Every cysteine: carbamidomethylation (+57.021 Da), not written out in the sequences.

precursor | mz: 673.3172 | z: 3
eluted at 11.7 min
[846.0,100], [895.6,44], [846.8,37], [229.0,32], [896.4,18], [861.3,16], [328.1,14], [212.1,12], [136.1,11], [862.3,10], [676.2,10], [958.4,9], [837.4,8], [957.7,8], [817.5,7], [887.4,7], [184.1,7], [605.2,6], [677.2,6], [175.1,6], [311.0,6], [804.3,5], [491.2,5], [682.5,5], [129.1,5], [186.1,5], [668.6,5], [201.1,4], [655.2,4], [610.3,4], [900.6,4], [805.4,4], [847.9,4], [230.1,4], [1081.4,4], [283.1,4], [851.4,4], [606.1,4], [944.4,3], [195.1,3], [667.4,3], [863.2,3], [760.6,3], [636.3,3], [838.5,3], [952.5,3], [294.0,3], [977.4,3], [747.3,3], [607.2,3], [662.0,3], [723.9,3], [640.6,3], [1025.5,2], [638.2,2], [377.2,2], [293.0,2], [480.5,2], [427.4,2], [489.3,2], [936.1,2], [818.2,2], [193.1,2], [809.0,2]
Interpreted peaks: 846.0: y(17)++ | 895.6: y(18)++ | 229.0: b(2) | 861.3: y(9) | 328.1: b(3) | 212.1: b(2)-NH3 | 136.1: Imm-Y | 862.3: y(9) iso1 | 676.2: y(6) | 817.5: y(16)++ | 175.1: y(1) | 311.0: b(3)-NH3 | 804.3: y(8) | 491.2: y(4) | 201.1: a(2) | 655.2: b(6) | 1081.4: y(11) | 636.3: b(13)++ | 952.5: y(19)++ | 747.3: y(7) | 377.2: y(3)
Possible sequences: {"NNVGNRPGQGYGGAANNAMR": "high"}
Chemical formula: C80H128N32O28S | Theoretical neutral mass: 2016.9297 Da | Precursor mass error: +0.1 ppm | Explained intensity: 58% | Backbone bonds with an ion: 13 of 19 | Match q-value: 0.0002 | Protein: U6 snRNA-associated Sm-like protein LSm4 (CG5356, Q9VKW8) | Organism: Drosophila melanogaster

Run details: The study covers Drosophila melanogaster and Homo sapiens. The study identifies INTS13 germline variants in families with an oral-facial-digital ciliopathy and tests how they affect Integrator complex assembly. These runs are affinity pull-downs from nuclear extracts of S2 cells expressing tagged wild-type INTS13, the two patient-derived INTS13 variants, or INTS15, compared with control pull-downs, to identify co-purifying Integrator subunits. Protease for the digest: trypsin. Acquisition instrument: Orbitrap Fusion. Fragment m/z values are accurate only to about 0.5.